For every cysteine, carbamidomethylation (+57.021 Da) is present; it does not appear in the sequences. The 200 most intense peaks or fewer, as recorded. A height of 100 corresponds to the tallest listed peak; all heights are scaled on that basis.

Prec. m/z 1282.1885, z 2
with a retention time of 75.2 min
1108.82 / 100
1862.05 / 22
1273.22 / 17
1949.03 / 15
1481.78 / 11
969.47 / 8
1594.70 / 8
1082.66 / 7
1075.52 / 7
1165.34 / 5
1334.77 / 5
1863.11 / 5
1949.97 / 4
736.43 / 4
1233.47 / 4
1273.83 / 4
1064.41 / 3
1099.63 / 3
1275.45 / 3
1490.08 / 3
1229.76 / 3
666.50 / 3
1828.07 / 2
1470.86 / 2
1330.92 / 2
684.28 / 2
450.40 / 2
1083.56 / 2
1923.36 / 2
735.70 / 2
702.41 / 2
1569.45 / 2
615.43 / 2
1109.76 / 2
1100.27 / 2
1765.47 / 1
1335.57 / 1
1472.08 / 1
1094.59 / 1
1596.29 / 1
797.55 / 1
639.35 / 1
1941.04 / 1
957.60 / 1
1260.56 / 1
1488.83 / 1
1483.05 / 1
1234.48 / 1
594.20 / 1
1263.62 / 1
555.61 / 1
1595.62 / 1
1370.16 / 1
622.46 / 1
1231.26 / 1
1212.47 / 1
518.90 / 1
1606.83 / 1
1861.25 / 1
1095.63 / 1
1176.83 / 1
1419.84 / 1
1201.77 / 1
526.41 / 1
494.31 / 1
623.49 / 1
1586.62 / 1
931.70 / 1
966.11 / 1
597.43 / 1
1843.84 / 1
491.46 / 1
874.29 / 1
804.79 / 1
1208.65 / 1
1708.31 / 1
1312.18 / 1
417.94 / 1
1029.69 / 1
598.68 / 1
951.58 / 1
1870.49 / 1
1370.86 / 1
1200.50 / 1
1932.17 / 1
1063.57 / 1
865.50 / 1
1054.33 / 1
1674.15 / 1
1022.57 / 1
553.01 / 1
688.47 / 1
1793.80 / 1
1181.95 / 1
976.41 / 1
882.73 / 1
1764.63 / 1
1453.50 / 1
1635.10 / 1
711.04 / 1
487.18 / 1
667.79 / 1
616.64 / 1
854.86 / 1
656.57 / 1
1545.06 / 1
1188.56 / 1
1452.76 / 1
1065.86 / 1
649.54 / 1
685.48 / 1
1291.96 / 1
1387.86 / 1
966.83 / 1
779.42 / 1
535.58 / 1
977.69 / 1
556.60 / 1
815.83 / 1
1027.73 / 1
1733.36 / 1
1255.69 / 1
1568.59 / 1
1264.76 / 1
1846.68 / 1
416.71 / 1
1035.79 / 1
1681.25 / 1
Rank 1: FSIPGISPGIIFTGTPLEIEFAEK (90%)
Chemical formula: C122H187N25O35 | Theoretical neutral mass: 2562.3621 Da | Error: +0.1 ppm | Matched intensity: 71% | Cleavages seen: 10 of 23 | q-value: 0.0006
Interpreted peaks:
y6: 736.43
y9: 1075.52
y12: 1334.77
y13: 1481.78
y17: 1862.05
y18: 1949.03
y21++: 1108.82
y22++: 1165.34
b10: 969.47
b11: 1082.66
b12: 1229.76
b13: 1330.92
b18: 1828.07
y21-H2O++: 1099.63
b7-H2O: 684.28
b15-H2O: 1470.86
prec-H2O++: 1273.22
b11 isotope: 1083.56
y12 isotope: 1335.57
y17 isotope: 1863.11
y18 isotope: 1949.97

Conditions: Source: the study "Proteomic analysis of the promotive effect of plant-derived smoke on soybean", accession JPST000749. Proteins were cut into peptides with trypsin. Instrument for these spectra: LTQ Orbitrap. Fragments were measured at unit resolution, so match them within 0.5 m/z.